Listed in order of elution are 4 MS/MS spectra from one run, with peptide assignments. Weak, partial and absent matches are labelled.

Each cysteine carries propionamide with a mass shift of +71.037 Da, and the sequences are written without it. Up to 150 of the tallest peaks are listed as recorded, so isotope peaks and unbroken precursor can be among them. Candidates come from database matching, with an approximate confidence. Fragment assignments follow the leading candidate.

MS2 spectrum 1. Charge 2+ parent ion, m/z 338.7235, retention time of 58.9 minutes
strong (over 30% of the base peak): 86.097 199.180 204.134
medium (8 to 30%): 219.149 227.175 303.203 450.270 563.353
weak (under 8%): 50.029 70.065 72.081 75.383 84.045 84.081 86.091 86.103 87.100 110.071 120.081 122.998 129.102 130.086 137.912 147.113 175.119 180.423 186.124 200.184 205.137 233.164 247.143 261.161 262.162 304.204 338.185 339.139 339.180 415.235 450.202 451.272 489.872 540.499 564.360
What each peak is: nothing assigned
Proposed sequence: not identified

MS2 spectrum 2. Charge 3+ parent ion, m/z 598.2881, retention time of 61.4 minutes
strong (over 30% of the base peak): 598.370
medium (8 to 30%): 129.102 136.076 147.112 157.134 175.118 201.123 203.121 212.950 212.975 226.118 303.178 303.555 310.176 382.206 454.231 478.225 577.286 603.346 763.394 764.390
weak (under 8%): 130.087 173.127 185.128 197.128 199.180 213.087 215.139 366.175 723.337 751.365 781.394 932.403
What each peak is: nothing assigned
Proposed sequence: unknown

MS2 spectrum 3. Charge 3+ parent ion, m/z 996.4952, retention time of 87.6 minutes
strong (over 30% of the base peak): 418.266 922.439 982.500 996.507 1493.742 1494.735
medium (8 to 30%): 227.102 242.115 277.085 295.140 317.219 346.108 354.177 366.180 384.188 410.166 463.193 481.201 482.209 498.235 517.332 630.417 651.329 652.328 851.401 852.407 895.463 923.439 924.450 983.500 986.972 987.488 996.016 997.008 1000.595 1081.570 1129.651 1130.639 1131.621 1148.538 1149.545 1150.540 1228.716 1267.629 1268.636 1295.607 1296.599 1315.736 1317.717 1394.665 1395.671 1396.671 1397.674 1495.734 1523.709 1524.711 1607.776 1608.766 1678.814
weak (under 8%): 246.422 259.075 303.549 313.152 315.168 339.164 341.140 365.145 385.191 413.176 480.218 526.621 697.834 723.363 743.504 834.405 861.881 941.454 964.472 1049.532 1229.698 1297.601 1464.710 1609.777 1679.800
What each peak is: nothing assigned
Proposed sequence: no reliable match
Part of the spectrum fits: SGPAANPEWVSPFSFLER [z=2] - 242.12 (b3), 313.15 (b4), 384.19 (b5), 895.46 (y7), 982.50 (y8), 1081.57 (y9), 1493.74 (y12), 1607.78 (y13), 1678.81 (y14)

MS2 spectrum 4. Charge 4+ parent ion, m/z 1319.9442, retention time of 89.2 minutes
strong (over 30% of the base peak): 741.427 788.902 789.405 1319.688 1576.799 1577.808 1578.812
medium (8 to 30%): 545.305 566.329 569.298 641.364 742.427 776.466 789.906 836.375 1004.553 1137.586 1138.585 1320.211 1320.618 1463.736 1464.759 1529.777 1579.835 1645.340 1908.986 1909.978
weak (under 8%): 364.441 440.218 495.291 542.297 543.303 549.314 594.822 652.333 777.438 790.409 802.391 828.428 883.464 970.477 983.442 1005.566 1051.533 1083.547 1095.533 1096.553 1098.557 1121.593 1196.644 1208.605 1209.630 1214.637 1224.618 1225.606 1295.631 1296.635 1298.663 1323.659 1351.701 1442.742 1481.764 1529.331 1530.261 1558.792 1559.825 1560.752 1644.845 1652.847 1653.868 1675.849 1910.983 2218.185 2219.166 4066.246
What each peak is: nothing assigned
Proposed sequence: unassigned

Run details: Sampled organism(s): Bos taurus. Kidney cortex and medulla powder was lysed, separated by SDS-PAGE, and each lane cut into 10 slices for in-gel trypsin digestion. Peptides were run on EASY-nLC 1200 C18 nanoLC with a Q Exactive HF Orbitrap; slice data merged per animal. Sample details: strain: German Holstein; material: kidney cortex and medulla; medium: total mixed ration, 15% crude protein. Digestion was done with trypsin. Data were collected on Q Exactive HF.